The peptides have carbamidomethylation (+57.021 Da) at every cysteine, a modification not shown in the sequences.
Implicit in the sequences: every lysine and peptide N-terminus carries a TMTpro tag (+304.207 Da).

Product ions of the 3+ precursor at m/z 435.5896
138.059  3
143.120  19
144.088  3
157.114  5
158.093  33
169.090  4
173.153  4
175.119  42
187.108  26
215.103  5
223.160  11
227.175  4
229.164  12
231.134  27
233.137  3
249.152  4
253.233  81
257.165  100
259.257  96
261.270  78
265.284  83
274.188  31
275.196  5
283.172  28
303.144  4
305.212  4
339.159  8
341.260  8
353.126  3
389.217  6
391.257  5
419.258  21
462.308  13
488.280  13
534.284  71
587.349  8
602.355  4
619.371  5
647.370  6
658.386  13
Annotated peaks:
- y1 +R, 175.119
- y2 +V, 274.188
- y3 +D, 389.217
- y4 +V, 488.280
- y5 +V, 587.349
- y6 +A, 658.386
- b1 +N, 419.258
- b2 +D, 534.284
- b3 +L, 647.370
- y1-17, 158.093
- y2-17, 257.165
- a1, 391.257
- a3, 619.371
- intact tag, 305.212
What it could be:
#1 NDLAVVDVR, very high
Elemental formula: C50[13C]7H98N14[15N]2O18
Bonds covered: 8 of 8

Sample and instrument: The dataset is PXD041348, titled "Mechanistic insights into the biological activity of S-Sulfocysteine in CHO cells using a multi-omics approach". The sample material stems from Cricetulus griseus. Recorded for this sample: run type: fraction series; strain: CHO-K1 GS; material: cells; extract: tryptic peptides, high pH reversed-phase fraction; fraction: fraction 1. The proteins underwent trypsin digestion. Measured on timsTOF Pro.